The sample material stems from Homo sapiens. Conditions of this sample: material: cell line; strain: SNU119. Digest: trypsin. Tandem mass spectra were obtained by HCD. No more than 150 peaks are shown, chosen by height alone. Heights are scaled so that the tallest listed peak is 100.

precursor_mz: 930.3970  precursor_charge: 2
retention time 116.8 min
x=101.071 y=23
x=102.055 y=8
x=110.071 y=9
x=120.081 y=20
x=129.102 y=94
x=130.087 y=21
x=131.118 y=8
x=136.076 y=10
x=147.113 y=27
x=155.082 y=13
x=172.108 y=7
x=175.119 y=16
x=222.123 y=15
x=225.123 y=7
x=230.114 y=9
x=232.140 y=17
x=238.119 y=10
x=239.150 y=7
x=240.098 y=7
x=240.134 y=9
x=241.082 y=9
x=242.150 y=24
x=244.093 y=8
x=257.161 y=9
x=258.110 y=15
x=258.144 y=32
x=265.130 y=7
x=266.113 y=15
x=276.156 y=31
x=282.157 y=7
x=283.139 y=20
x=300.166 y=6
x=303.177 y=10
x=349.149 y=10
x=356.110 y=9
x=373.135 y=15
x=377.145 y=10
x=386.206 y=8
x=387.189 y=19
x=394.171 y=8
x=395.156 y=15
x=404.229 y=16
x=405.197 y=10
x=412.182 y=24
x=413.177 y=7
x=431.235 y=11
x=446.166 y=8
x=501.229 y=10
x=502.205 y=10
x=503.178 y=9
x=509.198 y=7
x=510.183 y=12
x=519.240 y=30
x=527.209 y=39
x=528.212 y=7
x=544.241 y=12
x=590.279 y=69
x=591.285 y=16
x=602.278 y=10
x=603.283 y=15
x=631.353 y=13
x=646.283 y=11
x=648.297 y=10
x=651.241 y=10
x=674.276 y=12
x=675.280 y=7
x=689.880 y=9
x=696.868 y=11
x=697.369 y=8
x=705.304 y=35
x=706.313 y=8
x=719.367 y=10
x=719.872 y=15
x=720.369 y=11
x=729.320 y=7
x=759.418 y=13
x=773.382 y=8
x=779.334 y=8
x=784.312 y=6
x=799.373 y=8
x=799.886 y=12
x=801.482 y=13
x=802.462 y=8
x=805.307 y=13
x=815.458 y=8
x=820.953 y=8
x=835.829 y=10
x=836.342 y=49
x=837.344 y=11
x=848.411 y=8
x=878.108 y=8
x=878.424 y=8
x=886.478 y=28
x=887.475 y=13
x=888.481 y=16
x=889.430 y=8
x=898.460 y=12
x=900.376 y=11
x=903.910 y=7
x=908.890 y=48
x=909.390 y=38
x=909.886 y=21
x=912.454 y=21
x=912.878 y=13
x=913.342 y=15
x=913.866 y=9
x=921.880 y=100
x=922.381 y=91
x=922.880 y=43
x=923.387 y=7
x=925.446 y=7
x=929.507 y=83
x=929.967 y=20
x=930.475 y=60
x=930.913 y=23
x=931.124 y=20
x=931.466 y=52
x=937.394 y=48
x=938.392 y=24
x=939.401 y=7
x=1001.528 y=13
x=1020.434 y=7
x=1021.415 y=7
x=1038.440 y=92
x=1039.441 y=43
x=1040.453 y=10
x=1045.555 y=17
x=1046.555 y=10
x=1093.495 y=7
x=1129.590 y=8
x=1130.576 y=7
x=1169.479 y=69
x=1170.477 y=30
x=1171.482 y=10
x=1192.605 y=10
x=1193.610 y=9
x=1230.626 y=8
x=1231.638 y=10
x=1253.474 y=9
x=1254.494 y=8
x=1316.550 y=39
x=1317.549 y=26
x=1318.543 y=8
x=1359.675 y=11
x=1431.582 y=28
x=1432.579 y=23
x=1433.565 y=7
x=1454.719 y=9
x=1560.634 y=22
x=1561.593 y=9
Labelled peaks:
m/z 101.071: Q immonium
m/z 102.055: E immonium
m/z 120.081: F immonium
m/z 129.102: y1-H2O
m/z 130.087: y1-NH3
m/z 147.113: y1
m/z 172.108: b1
m/z 230.114: internal-QE-CO
m/z 240.098: internal-QE-H2O
m/z 244.093: internal-NE
m/z 258.110: internal-QE
m/z 258.144: y2-H2O
m/z 276.156: y2
m/z 282.157: b2-H2O
m/z 283.139: b2-NH3
m/z 300.166: b2
m/z 373.135: internal-QED
m/z 387.189: y3-H2O
m/z 405.197: y3
m/z 412.182: b3-NH3
m/z 501.229: y4-H2O
m/z 519.240: y4
m/z 527.209: b4-NH3
m/z 528.212: b4-NH3 isotope
m/z 544.241: b4
m/z 590.279: y5
m/z 591.285: y5 isotope
m/z 674.276: b5-NH3
m/z 675.280: b5-NH3 isotope
m/z 705.304: y6
m/z 706.313: y6 isotope
m/z 784.312: b13-NH3 2+
m/z 835.829: y14-H2O 2+
m/z 836.342: y7
m/z 837.344: y7 isotope
m/z 921.880: p-NH3 2+
m/z 922.381: p-NH3 2+ isotope
m/z 922.880: p-NH3 2+ 2nd isotope
m/z 923.387: p-NH3 2+ 3rd isotope
m/z 937.394: y8
m/z 938.392: y8 isotope
m/z 939.401: y8 2nd isotope
m/z 1020.434: y9-H2O
m/z 1021.415: y9-NH3
m/z 1038.440: y9
m/z 1039.441: y9 isotope
m/z 1040.453: y9 2nd isotope
m/z 1169.479: y10
m/z 1170.477: y10 isotope
m/z 1171.482: y10 2nd isotope
m/z 1253.474: b10-NH3
m/z 1316.550: y11
m/z 1317.549: y11 isotope
m/z 1318.543: y11 2nd isotope
m/z 1431.582: y12
m/z 1432.579: y12 isotope
m/z 1560.634: y13
Suggested sequence: (carb)-KQEDFMTTMDANEEK
Estimated confidence: almost certain
Lower-ranked matches: n/a
Molecular formula: C75H118N20O31S2
Protein's organism: Homo sapiens
Neutral mass: 1858.779 Da
Order not fixed by the main ion series: none